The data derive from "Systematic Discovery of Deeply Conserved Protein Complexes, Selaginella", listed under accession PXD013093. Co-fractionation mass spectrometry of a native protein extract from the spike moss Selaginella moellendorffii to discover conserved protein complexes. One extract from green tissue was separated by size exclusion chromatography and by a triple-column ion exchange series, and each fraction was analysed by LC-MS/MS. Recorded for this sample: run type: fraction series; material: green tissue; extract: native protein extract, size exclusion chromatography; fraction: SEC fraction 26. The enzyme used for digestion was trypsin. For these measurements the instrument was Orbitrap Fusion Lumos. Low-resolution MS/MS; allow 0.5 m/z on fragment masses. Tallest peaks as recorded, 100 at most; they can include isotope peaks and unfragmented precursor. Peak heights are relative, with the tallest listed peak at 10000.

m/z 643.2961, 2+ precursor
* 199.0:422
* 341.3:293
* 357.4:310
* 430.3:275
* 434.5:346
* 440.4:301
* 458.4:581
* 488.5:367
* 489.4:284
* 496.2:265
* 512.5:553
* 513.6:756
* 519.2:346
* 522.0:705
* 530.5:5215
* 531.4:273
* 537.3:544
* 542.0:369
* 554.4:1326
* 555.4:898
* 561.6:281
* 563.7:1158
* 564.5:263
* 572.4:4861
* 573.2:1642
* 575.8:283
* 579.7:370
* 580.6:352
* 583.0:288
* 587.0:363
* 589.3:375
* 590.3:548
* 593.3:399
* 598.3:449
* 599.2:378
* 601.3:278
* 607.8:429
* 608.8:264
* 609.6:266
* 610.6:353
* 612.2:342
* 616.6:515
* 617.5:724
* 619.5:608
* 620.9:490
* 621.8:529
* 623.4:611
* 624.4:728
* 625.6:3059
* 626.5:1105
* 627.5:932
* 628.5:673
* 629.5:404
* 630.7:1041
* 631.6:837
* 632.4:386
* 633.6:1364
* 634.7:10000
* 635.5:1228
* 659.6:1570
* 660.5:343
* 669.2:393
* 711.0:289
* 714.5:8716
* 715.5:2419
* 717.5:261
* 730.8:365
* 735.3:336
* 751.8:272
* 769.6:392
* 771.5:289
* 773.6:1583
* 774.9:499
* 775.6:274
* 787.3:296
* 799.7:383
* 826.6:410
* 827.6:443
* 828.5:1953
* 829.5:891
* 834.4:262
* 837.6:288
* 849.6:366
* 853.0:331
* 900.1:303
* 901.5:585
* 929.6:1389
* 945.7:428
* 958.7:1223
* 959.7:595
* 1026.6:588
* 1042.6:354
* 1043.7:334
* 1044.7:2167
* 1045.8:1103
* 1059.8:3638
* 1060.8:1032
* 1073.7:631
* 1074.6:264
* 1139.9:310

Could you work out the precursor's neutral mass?
Subtract 1.00728 from the m/z and multiply the result by 2: 1284.578 Da.

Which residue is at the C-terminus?
That is histidine (H).

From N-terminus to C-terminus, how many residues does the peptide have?
12 residues in total.

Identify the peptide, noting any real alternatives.
AAVDTNPEFQGH
Match confidence: near certain

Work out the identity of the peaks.
m/z 341.3: y3
m/z 357.4: b4
m/z 430.3: a5
m/z 440.4: b5-H2O
m/z 458.4: b5
m/z 488.5: y4
m/z 554.4: b6-H2O
m/z 572.4: b6
m/z 573.2: b6 iso1
m/z 617.5: y5
m/z 634.7: p-H2O++
m/z 714.5: y6
m/z 715.5: y6 iso1
m/z 828.5: y7
m/z 829.5: y7 iso1
m/z 929.6: y8
m/z 945.7: b9
m/z 1026.6: y9-H2O
m/z 1044.7: y9
m/z 1045.8: y9 iso1
m/z 1073.7: b10
m/z 1074.6: b10 iso1

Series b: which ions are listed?
b4, b5, b6, b9 and b10.